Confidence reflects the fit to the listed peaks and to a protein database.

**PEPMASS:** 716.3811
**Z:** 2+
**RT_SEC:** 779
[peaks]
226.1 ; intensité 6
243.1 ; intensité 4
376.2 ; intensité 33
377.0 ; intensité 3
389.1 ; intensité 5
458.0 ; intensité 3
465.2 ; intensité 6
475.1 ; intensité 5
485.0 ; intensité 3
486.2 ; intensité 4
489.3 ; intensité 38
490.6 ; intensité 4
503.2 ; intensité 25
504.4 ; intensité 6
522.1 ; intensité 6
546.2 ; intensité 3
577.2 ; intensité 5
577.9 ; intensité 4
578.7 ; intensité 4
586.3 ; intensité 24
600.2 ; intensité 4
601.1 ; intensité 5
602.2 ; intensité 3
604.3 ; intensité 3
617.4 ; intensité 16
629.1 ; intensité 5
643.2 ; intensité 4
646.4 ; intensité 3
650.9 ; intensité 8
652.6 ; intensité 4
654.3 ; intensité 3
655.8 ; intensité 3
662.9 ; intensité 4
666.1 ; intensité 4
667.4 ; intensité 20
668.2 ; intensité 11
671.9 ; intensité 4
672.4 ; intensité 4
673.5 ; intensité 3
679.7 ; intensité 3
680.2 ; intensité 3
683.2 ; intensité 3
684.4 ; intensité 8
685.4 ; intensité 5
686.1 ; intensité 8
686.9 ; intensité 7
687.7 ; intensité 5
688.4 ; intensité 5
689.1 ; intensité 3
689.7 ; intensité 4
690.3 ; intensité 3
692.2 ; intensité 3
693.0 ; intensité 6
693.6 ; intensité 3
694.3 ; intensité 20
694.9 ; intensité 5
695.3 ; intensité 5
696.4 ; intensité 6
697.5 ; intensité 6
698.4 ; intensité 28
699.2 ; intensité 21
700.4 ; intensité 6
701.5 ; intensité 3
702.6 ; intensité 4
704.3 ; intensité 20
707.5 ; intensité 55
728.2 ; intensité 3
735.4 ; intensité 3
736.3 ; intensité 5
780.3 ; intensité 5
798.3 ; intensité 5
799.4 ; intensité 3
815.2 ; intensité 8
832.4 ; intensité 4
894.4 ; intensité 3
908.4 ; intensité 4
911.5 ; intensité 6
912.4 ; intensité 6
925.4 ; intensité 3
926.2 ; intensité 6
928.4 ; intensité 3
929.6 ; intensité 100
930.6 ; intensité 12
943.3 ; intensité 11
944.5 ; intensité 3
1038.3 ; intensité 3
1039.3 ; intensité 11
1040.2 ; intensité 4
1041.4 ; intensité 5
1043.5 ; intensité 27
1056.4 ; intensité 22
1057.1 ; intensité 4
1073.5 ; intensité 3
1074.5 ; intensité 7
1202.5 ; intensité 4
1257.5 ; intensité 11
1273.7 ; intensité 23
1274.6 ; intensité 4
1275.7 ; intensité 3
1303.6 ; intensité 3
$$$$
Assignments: [(376.2, "y1 +K[TMT6plex]"), (489.3, "y2 +L"), (617.4, "y3 +Q"), (704.3, "y4 +S"), (832.4, "y5 +Q"), (929.6, "y6 +P"), (1043.5, "y7 +N"), (586.3, "y8²⁺ +Q"), (389.1, "b3 +MEQ"), (503.2, "b4 +N"), (600.2, "b5 +P"), (728.2, "b6 +Q"), (815.2, "b7 +S"), (943.3, "b8 +Q"), (1056.4, "b9 +L"), (911.5, "y6-H2O"), (243.1, "b2-H2O"), (485.0, "b4-H2O"), (486.2, "b4-NH3"), (798.3, "b7-NH3"), (926.2, "b8-NH3"), (1039.3, "b9-NH3"), (475.1, "a4"), (707.5, "precursor-H2O²⁺"), (377.0, "y1 isotope"), (930.6, "y6 isotope"), (1040.2, "b9-NH3 isotope")]
Candidate: MEQNPQSQLK[TMT6plex] (very strong)
Modifications: a TMT 6/10/11-plex tag on K10 | Molecular formula: C57[13C]4H103N16[15N]O20S | Precursor error: +6.0 ppm | Bond coverage: 8 of 9 | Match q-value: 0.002 | Protein match: RNA polymerase sigma factor RpoD (rpoD, P00579) | Residues: 1-10 | Taxon: Escherichia coli | Precursor neutral mass: 1430.748 Da | Order not fixed by the main ion series: M1-E2

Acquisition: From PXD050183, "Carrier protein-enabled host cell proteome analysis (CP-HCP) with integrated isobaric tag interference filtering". In terms of species, the sample is from Escherichia coli. Conditions of this sample: strain: DH5-alpha; material: cell lysate digest; medium: LB broth. The enzyme used for digestion was trypsin. How were the spectra acquired? On Orbitrap Fusion, using CID. Fragment tolerance: 0.5 m/z.